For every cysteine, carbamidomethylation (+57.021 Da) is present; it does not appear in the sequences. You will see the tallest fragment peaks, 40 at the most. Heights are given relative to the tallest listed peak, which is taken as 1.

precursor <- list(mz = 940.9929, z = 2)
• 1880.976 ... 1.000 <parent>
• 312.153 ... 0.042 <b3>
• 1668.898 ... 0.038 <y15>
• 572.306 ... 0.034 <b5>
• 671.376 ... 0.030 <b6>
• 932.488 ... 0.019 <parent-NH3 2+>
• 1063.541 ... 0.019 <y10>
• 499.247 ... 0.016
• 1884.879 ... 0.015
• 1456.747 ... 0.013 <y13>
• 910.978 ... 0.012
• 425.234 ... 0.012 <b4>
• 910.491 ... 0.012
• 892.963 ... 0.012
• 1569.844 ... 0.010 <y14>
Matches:
#1 PDVIFVFGFRTHFGGGK 90%
Modifications: none; Molecular formula: C91H129N23O21; Theoretical neutral mass: 1879.9733 Da; Precursor mass error: -1.1 ppm; Source protein: Small ribosomal subunit protein eS24 (Rps24, P62849); Organism: Mus musculus; Cleavage: one end was not made by the enzyme; Order taken from the database: P1-D2, G8-K17

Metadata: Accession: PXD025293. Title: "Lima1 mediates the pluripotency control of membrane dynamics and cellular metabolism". This sample is of Mus musculus origin. Experimental condition: treatment: proximity-dependent biotinylation of Lima1 interactors; extract: anti-biotin antibody enrichment of biotinylated peptides. The sample was digested using trypsin. Spectra were acquired on timsTOF Pro. These are deconvoluted peaks, so an ion of higher charge, the precursor included, can appear at its 1+ m/z.